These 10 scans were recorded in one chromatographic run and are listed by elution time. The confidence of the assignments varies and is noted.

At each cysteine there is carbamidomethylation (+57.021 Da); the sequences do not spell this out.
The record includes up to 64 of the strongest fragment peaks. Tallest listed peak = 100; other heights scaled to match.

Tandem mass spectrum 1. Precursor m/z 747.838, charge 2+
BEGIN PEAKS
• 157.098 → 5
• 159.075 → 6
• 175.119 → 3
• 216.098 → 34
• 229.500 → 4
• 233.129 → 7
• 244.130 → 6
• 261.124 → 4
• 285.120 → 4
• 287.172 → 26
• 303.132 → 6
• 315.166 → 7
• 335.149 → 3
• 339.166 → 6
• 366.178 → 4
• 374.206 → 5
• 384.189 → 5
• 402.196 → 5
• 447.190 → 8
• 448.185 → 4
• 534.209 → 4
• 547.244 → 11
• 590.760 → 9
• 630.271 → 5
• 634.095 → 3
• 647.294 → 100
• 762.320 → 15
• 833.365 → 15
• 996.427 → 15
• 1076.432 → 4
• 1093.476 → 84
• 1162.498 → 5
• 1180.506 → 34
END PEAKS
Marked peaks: none made
Candidate sequences: unknown

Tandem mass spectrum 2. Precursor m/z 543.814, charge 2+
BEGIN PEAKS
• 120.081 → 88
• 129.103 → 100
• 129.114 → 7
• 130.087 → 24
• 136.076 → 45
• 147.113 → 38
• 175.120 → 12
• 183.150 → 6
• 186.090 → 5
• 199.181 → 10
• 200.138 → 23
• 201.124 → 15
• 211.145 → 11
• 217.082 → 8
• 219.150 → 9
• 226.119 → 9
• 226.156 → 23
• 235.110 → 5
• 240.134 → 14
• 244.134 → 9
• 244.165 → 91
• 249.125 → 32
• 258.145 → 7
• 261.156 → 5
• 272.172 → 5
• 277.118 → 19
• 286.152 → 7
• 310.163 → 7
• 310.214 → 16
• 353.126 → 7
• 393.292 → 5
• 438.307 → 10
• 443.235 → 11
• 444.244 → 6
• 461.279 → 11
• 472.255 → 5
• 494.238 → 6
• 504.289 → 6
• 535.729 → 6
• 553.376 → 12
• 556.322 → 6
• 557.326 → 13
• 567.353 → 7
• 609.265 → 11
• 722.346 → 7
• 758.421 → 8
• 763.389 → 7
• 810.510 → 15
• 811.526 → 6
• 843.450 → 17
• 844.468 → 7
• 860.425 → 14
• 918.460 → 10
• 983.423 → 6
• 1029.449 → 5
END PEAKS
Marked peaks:
* 120.081 = Imm-F
* 129.103 = y1-18
* 130.087 = y1-17
* 147.113 = y1
* 226.156 = y2-18
* 244.165 = y2
* 249.125 = a2
* 277.118 = b2
* 310.214 = internal-PLV
* 438.307 = y4-18
* 461.279 = y8-18^2
* 553.376 = y5
* 810.510 = y7
Candidate sequences: {"FEEKPLVPK": "moderate, 75%", "another sequence or form": "very weak, 25%"}

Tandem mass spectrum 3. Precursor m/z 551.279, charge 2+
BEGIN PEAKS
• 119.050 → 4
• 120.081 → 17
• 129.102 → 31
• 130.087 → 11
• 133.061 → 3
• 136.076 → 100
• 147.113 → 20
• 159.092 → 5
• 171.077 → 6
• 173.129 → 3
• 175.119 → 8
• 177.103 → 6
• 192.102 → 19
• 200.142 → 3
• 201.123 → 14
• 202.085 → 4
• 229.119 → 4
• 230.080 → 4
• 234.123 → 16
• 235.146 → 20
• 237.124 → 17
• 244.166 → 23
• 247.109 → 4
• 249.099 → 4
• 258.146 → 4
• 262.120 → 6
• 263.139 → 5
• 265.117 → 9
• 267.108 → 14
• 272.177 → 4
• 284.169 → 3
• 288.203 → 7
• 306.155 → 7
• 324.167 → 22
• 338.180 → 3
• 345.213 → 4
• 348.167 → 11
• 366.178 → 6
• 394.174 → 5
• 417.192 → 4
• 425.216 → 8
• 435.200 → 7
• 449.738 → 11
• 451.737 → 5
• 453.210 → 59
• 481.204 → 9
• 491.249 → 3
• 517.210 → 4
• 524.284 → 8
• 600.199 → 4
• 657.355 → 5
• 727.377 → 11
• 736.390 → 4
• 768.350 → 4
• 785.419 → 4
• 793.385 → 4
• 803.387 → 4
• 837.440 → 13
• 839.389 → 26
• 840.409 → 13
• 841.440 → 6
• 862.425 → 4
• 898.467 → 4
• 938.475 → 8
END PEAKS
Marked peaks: none made
Candidate sequences: not identified

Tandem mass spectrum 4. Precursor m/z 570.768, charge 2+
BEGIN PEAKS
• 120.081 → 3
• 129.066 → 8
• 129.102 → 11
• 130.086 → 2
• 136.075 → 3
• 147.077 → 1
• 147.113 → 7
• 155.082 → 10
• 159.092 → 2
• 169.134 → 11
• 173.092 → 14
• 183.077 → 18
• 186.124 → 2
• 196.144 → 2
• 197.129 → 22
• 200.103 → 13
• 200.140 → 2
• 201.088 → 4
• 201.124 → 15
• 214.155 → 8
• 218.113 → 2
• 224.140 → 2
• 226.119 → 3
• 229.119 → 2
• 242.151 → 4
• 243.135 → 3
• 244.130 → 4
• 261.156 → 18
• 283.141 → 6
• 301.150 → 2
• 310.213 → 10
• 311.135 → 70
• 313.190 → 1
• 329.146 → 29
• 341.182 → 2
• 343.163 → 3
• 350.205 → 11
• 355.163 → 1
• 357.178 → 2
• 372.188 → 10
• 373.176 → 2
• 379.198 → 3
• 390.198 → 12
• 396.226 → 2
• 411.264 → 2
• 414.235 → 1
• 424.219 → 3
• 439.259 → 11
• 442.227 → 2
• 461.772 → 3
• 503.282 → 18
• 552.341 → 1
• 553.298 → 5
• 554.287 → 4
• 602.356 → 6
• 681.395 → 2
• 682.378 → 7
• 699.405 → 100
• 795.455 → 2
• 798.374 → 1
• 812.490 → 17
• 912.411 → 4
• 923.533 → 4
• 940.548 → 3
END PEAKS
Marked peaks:
* 129.102 = y1-18
* 130.086 = y1-17
* 136.075 = Imm-Y
* 147.113 = y1
* 201.124 = a2
* 229.119 = b2
* 343.163 = b3
* 414.235 = a4
* 424.219 = b4-18
* 442.227 = b4
* 798.374 = y6
* 912.411 = y7
Candidate sequences: {"DINVEMYEK": "weak, 50%", "another sequence or form": "weak, 50%"}
Probably mixed in: EAQLPVIENK, charge 2, m/z 570.82; its peaks: b2 201.088, y2 261.156, b3 329.146, y3 390.198, y4 503.282, y5 602.356, y6 699.405, y7 812.490, y8 940.548

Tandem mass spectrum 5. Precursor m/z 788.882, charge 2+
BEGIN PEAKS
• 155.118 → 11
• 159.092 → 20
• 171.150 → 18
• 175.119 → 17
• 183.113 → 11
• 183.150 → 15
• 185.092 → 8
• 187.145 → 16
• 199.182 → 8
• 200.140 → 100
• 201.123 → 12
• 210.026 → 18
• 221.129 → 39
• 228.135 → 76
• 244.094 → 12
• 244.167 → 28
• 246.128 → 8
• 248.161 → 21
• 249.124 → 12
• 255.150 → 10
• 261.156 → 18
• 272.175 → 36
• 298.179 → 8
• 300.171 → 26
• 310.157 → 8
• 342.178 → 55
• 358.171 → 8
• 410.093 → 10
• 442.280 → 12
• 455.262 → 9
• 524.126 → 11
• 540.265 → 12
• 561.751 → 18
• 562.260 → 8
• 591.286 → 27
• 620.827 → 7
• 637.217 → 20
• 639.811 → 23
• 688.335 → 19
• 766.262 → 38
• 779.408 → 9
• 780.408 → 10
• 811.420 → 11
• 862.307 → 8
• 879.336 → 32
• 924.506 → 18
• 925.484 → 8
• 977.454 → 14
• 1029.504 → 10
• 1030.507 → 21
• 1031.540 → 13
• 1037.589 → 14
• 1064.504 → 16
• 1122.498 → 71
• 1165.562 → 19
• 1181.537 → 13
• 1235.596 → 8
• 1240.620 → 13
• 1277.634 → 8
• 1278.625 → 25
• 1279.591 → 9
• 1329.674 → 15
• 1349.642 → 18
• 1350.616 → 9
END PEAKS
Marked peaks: none made
Candidate sequences: no confident match

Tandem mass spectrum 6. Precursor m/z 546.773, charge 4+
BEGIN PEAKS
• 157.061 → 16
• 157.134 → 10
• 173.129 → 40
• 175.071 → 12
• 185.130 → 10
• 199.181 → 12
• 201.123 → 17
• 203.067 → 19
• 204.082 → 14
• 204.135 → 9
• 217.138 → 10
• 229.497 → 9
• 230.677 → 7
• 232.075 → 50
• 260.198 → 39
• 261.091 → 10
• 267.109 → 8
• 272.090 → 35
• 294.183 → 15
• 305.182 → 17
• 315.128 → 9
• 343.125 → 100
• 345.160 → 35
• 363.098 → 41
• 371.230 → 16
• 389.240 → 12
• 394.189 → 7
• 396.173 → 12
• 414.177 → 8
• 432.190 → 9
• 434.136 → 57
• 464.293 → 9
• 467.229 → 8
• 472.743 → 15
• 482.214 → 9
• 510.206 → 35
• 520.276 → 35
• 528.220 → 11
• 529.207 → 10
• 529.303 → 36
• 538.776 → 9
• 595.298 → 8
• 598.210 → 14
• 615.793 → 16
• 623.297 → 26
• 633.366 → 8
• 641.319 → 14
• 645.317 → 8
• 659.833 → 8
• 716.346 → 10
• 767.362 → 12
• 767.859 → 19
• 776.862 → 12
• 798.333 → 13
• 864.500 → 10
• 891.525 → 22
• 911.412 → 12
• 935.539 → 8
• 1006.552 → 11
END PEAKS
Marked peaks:
* 260.198 = y2
* 371.230 = y3-18
* 389.240 = y3
* 396.173 = b3-18
* 414.177 = b3
* 510.206 = b4-18
* 520.276 = y4
* 528.220 = b4
* 615.793 = y10^2
* 623.297 = b5-18
* 633.366 = y5
* 767.362 = b13-18^2
* 767.859 = b13-18^2 isotope
Candidate sequences: {"EFHNILSIHEDTDLMELK": "strong, 90%"}
Calculated mass: 2183.0569 Da

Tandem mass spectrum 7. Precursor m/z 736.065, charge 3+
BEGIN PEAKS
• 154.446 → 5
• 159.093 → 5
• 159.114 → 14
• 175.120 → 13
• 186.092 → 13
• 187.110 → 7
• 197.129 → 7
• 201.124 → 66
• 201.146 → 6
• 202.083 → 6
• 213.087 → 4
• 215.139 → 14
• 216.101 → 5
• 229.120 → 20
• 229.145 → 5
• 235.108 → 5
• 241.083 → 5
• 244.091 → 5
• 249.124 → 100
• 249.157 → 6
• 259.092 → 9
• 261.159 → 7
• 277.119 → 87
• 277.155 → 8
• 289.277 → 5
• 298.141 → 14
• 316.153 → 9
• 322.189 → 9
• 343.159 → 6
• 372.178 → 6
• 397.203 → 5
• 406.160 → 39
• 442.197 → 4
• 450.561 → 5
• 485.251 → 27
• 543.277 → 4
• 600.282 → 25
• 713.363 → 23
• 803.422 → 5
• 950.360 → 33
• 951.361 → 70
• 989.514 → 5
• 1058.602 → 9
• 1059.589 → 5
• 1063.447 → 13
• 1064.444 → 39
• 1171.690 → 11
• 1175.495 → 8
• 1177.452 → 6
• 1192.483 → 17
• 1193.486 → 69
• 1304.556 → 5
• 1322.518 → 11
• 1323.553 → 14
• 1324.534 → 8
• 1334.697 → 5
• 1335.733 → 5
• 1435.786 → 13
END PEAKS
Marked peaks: none made
Candidate sequences: unidentified

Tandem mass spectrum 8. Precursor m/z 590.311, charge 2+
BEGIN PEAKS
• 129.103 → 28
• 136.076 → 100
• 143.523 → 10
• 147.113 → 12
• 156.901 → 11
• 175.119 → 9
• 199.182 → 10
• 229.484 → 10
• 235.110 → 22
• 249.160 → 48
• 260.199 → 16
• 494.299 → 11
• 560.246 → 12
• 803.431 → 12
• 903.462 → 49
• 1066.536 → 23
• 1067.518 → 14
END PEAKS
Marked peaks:
* 129.103 = y1-18
* 136.076 = Imm-Y
* 147.113 = y1
* 235.110 = internal-FS
* 249.160 = a2
* 260.199 = y2
* 494.299 = y4
* 903.462 = y7
* 1066.536 = y8
Candidate sequences: {"IYDFFSFIK": "strong, 95%"}
Calculated mass: 1178.6012 Da

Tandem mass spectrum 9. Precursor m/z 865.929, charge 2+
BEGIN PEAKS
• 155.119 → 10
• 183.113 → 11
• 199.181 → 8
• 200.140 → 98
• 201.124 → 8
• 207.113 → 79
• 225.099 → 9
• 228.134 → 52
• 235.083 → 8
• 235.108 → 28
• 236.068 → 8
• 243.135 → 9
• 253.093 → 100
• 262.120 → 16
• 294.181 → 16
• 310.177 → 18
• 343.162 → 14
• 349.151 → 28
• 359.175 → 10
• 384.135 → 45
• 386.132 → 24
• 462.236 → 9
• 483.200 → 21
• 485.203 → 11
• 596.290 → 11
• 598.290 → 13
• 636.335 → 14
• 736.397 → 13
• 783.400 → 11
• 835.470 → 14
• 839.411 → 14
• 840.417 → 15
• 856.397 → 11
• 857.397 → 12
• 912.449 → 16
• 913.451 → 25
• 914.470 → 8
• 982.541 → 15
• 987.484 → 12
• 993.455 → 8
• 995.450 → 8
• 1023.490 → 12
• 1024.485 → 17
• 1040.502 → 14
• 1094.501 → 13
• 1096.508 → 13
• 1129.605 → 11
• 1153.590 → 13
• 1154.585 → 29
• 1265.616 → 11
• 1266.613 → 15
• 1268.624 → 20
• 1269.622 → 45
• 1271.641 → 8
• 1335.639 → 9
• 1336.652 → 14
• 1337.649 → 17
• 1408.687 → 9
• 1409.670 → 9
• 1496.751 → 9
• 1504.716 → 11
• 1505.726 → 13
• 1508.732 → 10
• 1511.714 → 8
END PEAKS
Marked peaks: none made
Candidate sequences: unidentified

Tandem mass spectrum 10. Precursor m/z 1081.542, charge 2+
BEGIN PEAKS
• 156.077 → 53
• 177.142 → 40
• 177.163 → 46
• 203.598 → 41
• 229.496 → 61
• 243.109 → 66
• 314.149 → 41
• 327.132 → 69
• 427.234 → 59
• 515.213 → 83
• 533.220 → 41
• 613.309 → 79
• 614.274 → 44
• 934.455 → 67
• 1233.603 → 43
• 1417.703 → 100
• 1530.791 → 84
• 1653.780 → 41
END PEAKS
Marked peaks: none made
Candidate sequences: no peptide assigned

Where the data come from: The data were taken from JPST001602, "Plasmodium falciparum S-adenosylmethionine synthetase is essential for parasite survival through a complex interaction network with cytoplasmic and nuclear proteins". The sample: organism: Plasmodium falciparum; strain: NF54; extract: streptavidin pull-down of biotinylated proteins; method: nanoLC-MS/MS Orbitrap Exploris 480 DDA positive mode. The enzyme used for digestion was trypsin. These are HCD spectra.